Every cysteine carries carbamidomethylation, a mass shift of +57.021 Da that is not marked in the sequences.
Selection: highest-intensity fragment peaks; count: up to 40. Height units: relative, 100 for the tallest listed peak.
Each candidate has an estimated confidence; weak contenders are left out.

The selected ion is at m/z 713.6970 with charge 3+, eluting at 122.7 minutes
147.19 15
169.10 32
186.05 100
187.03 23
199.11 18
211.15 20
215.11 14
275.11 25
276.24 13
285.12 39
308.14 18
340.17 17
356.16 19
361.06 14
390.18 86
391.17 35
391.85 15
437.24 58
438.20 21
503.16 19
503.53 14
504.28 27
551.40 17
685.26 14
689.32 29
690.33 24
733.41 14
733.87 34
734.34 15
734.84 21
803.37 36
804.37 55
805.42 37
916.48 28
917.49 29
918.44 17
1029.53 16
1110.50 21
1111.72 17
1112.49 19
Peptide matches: {"GQVASCAPPLEILNGEIN[+0.9840]GAK": "highly likely"}
Modifications: deamidation on N18
Precursor error: +0.7 ppm
Share of listed intensity explained: 44%
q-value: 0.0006
Matched peaks: y1 at 147.19, b2 at 186.05, y3 at 275.11, b3 at 285.12, b4 at 356.16, y4 at 390.18, y5 at 503.16, y13^2+ at 685.26, y7 at 689.32, y14^2+ at 733.87, y8 at 803.37, y9 at 916.48, y10 at 1029.53, b11 at 1110.50

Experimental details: In terms of species, the sample is from Mus musculus. The proteins were cleaved with trypsin. The fragment scans are low resolution (about ±0.5 m/z).